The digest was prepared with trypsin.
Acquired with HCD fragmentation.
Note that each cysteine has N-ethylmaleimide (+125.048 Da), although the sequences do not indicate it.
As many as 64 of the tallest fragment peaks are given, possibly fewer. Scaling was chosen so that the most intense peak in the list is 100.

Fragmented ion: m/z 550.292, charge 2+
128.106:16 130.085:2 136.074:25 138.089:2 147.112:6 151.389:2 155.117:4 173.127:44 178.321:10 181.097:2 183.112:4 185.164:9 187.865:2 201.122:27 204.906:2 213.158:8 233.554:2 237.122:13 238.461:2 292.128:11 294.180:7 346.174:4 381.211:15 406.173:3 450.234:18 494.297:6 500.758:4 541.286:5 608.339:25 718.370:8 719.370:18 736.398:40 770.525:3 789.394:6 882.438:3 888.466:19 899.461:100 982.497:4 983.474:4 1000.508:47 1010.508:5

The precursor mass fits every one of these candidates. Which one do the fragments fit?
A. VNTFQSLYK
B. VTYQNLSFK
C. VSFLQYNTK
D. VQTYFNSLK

VTYQNLSFK, labeled B. How many b and y ions match? 3 for A, 12 for B, 3 for C and 4 for D.

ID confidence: 0.99
Interpreted peaks: 130.085 (y1-NH3); 136.074 (immonium Y); 147.112 (y1); 173.127 (a2); 183.112 (b2-H2O); 201.122 (b2); 292.128 (int. YQ); 294.180 (y2); 346.174 (b3-H2O); 381.211 (y3); 406.173 (int. YQN); 450.234 (y7++); 494.297 (y4); 500.758 (y8++); 541.286 (precursor-H2O++); 608.339 (y5); 719.370 (b6); 736.398 (y6); 882.438 (y7-NH3); 899.461 (y7); 982.497 (y8-H2O); 983.474 (y8-NH3); 1000.508 (y8)